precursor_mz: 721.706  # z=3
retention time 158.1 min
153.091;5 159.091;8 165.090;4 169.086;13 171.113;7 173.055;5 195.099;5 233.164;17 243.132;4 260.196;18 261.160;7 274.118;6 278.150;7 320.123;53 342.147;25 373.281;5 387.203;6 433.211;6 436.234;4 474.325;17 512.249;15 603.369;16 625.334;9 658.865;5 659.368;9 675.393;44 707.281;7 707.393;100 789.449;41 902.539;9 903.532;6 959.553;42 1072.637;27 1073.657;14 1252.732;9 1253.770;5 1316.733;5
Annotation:
159.09	imm W
171.11	internal-LG
173.06	b2
233.16	internal-FL-CO
243.13	internal-LE
260.20	y2
261.16	internal-FL
320.12	b3
342.15	internal-PPM[+15.9949]
373.28	y3
433.21	b4
474.33	y4
512.25	internal-PPM[+15.9949]LG
603.37	y5
625.33	internal-PPM[+15.9949]LGI
658.87	y11++
675.39	y12-CH4SO++
707.39	y12++
789.45	y6
902.54	y7
959.55	y8
1072.64	y9
1252.73	y11-CH4SO
1316.73	y11
Best candidate: GDFLESTPPM[+15.9949]LGIWETLLK
Confidence: very high
Chemical formula: C100H155N21O30S | Intensity explained: 84% | Bond coverage: 13 of 18 | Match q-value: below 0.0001 | Protein's organism: Chlamydomonas reinhardtii | Neutral mass: 2162.096 Da | Order not fixed by the main ion series: G1-D2, E5-T7, P9-M10, L18-K19

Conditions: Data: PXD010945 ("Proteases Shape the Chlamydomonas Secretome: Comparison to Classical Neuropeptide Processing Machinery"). The sample analysed here came from Chlamydomonas reinhardtii. Sample details: material: soluble secretome of mating gametes; extract: SDS-PAGE gel slice, tryptic digest. Proteolytic enzyme: trypsin. The instrument was Orbitrap Fusion.